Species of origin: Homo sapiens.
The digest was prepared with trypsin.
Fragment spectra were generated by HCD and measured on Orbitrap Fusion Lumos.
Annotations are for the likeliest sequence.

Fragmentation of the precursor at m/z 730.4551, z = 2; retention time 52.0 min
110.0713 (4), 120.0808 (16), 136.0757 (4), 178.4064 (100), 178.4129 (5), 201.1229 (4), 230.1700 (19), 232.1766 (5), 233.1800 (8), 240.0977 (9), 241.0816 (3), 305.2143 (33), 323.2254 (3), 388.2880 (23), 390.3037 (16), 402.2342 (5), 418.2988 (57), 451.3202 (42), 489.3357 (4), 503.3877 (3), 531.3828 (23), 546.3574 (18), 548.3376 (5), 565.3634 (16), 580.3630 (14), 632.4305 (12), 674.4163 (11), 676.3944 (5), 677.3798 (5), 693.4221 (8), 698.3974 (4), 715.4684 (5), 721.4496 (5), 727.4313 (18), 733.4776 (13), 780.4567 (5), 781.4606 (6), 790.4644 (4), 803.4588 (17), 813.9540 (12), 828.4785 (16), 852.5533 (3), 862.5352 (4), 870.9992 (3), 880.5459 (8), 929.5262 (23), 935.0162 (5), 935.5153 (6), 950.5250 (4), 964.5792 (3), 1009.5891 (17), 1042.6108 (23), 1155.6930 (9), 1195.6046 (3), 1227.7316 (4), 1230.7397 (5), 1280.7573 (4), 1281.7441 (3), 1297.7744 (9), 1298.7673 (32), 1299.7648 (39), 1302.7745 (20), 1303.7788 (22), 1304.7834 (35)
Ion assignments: 451.32 -> y1 +K(tmtpro), 580.36 -> y2 +E, 727.43 -> y3 +F, 828.48 -> y4 +T, 929.53 -> y5 +T, 1042.61 -> y6 +L, 418.30 -> b1 +(tmtpro)-L, 531.38 -> b2 +L, 632.43 -> b3 +T, 733.48 -> b4 +T, 880.55 -> b5 +F, 1009.59 -> b6 +E, 715.47 -> b4-H2O, 862.54 -> b5-H2O, 390.30 -> a1, 503.39 -> a2, 852.55 -> a5, 721.45 -> prec-H2O^2, 120.08 -> imm F, 305.21 -> whole tag
Call: (tmtpro)-LLTTFEK(tmtpro)
ID confidence: almost certain, 99%
Formula: C56[13C]14H116N10[15N]4O18
Precursor error: +0.9 ppm
Explained intensity: 41%
Cleavages seen: 6 of 6
Source protein: Terminal uridylyltransferase 4 (TUT4, Q5TAX3)
Location: 1214-1220
Stretches of unproven order: none